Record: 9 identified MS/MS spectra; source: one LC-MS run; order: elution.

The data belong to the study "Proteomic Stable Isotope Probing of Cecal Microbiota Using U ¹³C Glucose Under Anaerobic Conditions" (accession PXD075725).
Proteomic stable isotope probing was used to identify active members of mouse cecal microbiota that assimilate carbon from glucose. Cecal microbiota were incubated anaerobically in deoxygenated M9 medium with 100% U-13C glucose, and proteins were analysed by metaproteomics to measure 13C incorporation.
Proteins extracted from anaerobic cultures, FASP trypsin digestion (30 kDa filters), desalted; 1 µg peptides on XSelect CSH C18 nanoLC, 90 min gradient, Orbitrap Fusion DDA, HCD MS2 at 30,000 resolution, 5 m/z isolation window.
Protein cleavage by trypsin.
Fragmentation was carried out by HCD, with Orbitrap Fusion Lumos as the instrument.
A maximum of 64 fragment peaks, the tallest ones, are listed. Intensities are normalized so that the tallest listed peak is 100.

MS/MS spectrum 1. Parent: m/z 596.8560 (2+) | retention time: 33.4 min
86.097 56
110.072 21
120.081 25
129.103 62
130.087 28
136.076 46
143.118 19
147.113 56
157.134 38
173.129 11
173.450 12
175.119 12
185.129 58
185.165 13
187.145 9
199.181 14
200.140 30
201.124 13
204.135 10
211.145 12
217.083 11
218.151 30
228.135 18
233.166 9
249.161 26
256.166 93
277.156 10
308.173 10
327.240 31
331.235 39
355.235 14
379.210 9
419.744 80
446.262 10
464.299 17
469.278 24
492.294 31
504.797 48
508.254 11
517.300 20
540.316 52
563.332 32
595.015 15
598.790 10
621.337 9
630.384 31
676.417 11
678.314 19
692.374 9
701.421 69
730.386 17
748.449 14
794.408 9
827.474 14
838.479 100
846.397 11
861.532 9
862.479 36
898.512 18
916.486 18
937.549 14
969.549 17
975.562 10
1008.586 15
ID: IAAVHAIADLAK
Estimated confidence: high
Also possible: -
Order not fixed by the main ion series: none
Peak assignments: 838.479 = y8; 256.166 = b3; 419.744 = y8^2; 701.421 = y7; 129.103 = y1-H2O; 185.129 = b2; 147.113 = y1; 86.097 = imm(L/I); 540.316 = y11^2; 504.797 = y10^2; 331.235 = y3; 157.134 = a2; 862.479 = b9; 563.332 = b6; 327.240 = a4; 630.384 = y6; 492.294 = b5; 200.140 = y2-H2O; 218.151 = y2; 130.087 = y1-NH3; 469.278 = y9^2; 110.072 = imm(H); 517.300 = y5; 464.299 = a5; 1008.586 = y10; 937.549 = y9; 355.235 = b4; 201.124 = y2-NH3; 676.417 = b7; 975.562 = b10; 308.173 = int AVH; 446.262 = y4; 379.210 = int AAVH

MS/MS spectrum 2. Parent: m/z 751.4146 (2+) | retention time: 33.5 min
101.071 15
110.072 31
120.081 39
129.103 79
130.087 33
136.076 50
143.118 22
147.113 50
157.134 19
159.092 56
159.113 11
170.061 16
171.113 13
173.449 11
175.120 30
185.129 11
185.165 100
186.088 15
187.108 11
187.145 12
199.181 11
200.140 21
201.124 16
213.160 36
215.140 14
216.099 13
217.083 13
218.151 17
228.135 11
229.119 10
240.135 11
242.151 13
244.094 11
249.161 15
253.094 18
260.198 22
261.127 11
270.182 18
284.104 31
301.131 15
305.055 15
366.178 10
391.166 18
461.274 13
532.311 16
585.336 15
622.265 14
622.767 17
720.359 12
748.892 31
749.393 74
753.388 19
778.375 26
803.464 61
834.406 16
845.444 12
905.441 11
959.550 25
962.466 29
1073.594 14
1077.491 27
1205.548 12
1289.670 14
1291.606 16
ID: LVSENGVGTIASGVAK
Estimated confidence: high
Also possible: -
Order not fixed by the main ion series: L1-V2, S3-E4, G6-V7, G8-I10, S12-V14
Peak assignments: 185.165 = a2; 129.103 = y1-H2O; 803.464 = y9; 147.113 = y1; 213.160 = b2; 130.087 = y1-NH3; 959.550 = y11; 200.140 = y2-H2O; 218.151 = y2; 532.311 = y6; 201.124 = y2-NH3; 1289.670 = y14; 1073.594 = y12; 461.274 = y5; 216.099 = int ASG; 228.135 = int GVA

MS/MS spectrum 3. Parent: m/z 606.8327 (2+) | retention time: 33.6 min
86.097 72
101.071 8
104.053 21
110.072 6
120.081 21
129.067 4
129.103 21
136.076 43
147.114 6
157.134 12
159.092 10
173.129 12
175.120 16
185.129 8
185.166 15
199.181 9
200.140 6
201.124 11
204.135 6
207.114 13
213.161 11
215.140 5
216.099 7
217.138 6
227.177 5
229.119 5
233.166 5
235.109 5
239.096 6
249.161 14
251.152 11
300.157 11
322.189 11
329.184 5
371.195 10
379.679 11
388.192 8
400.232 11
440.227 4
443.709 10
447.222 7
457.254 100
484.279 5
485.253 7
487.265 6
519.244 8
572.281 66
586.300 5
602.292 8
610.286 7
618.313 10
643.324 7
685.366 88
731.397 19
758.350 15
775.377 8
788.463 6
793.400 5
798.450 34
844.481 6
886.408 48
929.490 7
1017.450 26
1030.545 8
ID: VLLDAVDAPSGR
Estimated confidence: fairly high
Also possible: -
Order not fixed by the main ion series: V1-L2, L3-V6, A8-G11
Peak assignments: 86.097 = imm(L/I); 175.120 = y1; 185.166 = a2; 213.161 = b2; 602.292 = y6; 487.265 = y5

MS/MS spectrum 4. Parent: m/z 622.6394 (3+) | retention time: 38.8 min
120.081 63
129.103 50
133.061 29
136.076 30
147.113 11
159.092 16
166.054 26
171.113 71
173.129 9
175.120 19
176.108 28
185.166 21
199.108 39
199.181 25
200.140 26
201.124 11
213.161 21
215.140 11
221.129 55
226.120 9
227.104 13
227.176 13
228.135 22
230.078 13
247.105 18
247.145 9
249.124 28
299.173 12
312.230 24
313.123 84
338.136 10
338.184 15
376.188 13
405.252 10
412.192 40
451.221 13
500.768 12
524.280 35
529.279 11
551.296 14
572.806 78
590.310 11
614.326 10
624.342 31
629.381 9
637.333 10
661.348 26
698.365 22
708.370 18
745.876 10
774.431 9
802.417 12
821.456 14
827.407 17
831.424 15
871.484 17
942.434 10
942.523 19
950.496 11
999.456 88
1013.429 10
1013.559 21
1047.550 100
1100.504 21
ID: KLYSWNNEDDKLINN
Estimated confidence: fairly high
Also possible: -
Order not fixed by the main ion series: K1-Y3, S4-E8, D9-I13
Peak assignments: 136.076 = imm(Y); 133.061 = y1; 247.105 = y2; 159.092 = imm(W); 831.424 = y7; 230.078 = y2-NH3; 405.252 = b3; 942.434 = y8-H2O

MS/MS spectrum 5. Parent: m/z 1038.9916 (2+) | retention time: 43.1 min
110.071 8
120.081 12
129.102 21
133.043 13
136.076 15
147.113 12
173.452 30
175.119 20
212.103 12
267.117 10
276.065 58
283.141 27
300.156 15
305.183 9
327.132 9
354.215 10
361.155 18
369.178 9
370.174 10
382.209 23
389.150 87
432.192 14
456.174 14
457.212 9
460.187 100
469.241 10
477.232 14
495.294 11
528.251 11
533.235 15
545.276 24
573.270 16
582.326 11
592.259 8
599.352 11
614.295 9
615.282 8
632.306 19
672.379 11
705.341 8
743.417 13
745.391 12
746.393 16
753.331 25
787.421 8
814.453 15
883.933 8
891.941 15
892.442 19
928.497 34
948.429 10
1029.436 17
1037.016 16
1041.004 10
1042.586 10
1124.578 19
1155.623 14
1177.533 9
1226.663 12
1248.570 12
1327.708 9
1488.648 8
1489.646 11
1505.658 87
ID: MYPDNETANINAANAALQR
Estimated confidence: fairly high
Also possible: -
Order not fixed by the main ion series: M1-Y2, P3-E6, N9-I10, N14-Q18
Peak assignments: 928.497 = y9; 175.119 = y1; 892.442 = y17^2 isotope; 136.076 = imm(Y); 891.941 = y17^2; 814.453 = y8; 1155.623 = y11; 743.417 = y7; 1226.663 = y12; 672.379 = y6; 267.117 = a2; 1327.708 = y13

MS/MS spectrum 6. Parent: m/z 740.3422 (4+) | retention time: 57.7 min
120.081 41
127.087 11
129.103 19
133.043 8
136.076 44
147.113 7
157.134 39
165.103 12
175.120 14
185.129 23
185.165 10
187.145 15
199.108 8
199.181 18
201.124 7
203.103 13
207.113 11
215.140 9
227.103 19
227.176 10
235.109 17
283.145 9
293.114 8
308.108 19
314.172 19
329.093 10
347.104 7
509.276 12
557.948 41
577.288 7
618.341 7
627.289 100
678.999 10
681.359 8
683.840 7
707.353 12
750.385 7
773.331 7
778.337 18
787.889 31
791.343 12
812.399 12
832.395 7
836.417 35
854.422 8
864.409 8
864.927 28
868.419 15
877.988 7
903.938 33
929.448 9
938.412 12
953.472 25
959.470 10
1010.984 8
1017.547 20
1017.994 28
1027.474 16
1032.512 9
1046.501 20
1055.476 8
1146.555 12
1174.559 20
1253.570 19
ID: EGC(cam)PTFVFYEGPPSANGMPGIHHVMAR
Estimated confidence: fairly high
Also possible: -
Order not fixed by the main ion series: E1-C3, P4-V7, P13-M18, P19-I21, H22-A26
Peak assignments: 136.076 = imm(Y); 120.081 = imm(F); 557.948 = y16^3; 836.417 = y16^2; 787.889 = y15^2; 864.927 = y17^2; 1017.547 = y9; 175.120 = y1; 509.276 = y9^2; 791.343 = b7; 938.412 = b8; 329.093 = b3-H2O; 929.448 = y18^2; 133.043 = imm(C(cam)); 1010.984 = y19^2; 750.385 = y6; 773.331 = b7-H2O; 347.104 = b3

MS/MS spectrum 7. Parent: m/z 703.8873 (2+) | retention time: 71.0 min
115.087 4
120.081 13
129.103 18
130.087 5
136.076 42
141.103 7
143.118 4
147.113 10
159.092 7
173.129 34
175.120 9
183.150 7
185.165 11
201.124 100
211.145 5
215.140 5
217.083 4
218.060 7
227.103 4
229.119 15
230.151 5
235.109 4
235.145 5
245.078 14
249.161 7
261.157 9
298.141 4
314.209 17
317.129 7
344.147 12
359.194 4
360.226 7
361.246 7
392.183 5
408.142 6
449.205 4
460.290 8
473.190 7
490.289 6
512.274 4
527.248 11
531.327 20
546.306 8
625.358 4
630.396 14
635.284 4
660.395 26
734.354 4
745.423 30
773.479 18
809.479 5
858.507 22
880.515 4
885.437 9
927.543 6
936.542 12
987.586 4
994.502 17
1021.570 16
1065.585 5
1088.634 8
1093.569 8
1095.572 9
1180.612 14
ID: SLLVGDYLWVNK
Estimated confidence: high
Also possible: -
Order not fixed by the main ion series: S1-L2, G5-L8
Peak assignments: 201.124 = b2; 136.076 = imm(Y); 173.129 = a2; 129.103 = y1-H2O; 314.209 = b3; 994.502 = y8; 147.113 = y1; 261.157 = y2; 546.306 = y4; 1093.569 = y9; 360.226 = y3; 159.092 = imm(W); 130.087 = y1-NH3; 392.183 = int DYL; 449.205 = int GDYL
Likely co-fragmented peptide: DIDEYLGLETLK [z=2] - 229.119 = b2; 344.147 = b3; 361.246 = y3; 473.190 = b4; 490.289 = y4; 660.395 = y6; 773.479 = y7; 936.542 = y8; 1065.585 = y9; 1180.612 = y10

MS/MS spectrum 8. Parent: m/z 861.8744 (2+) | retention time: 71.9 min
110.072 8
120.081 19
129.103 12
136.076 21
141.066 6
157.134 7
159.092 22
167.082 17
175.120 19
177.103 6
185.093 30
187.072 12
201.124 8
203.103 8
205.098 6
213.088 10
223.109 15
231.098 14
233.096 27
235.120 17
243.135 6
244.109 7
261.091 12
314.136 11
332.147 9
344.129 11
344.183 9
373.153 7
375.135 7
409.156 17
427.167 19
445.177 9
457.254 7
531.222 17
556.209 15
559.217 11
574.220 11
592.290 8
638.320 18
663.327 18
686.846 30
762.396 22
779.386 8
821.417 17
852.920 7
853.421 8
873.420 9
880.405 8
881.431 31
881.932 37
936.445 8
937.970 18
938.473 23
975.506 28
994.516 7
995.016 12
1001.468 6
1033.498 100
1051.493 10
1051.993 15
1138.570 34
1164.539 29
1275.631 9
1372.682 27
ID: ADEGWMPDFEQLER
Estimated confidence: fairly high
Also possible: -
Order not fixed by the main ion series: A1-D2, E3-W5, F9-E13
Peak assignments: 1033.498 = y8; 1164.539 = y9; 159.092 = imm(W); 120.081 = imm(F); 175.120 = y1; 531.222 = a5; 821.417 = y6; 187.072 = b2; 559.217 = b5; 344.129 = int MPD; 936.445 = y7; 373.153 = int EGW
Likely co-fragmented peptide: EMTTELLGFANPHYNVVAAQMSR [z=3] - 261.091 = b2; 592.290 = y5; 663.327 = y6; 762.396 = y7; 975.506 = y9; 1138.570 = y10; 1275.631 = y11; 1372.682 = y12

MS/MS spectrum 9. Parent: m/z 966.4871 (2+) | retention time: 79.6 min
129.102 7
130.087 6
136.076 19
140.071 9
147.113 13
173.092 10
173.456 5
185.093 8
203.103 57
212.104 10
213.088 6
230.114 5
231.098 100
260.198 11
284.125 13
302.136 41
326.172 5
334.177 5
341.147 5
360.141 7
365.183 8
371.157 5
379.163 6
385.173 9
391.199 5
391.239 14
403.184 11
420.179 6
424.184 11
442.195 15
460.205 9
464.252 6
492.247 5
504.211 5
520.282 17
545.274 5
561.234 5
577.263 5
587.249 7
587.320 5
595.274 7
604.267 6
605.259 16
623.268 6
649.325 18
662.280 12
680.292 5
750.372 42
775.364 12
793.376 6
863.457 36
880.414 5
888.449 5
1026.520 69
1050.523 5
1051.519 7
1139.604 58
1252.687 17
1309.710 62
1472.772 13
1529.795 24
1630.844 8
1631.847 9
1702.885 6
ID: TEATGYGLLYITEELMK
Estimated confidence: high
Also possible: -
Order not fixed by the main ion series: T1-E2, L15-M16
Peak assignments: 231.098 = b2; 1026.520 = y8; 1309.710 = y11; 1139.604 = y9; 203.103 = a2; 750.372 = y6; 302.136 = b3; 863.457 = y7; 1529.795 = y13; 136.076 = imm(Y); 649.325 = y5; 1252.687 = y10; 520.282 = y4; 605.259 = b6-H2O; 442.195 = b5-H2O; 391.239 = y3; 147.113 = y1; 284.125 = b3-H2O; 1472.772 = y12; 775.364 = b8-H2O; 662.280 = b7-H2O; 403.184 = b4; 212.104 = int ATG-H2O; 173.092 = int AT; 385.173 = b4-H2O; 1631.847 = y14 isotope; 460.205 = b5; 1630.844 = y14; 360.141 = int TEE; 129.102 = y1-H2O; 595.274 = a6; 1051.519 = b10-H2O; 623.268 = b6; 130.087 = y1-NH3; 213.088 = b2-H2O; 793.376 = b8; 379.163 = int TGYG; 888.449 = b9-H2O; 391.199 = int GYGL; 230.114 = int ATG; 334.177 = int YGL; 680.292 = b7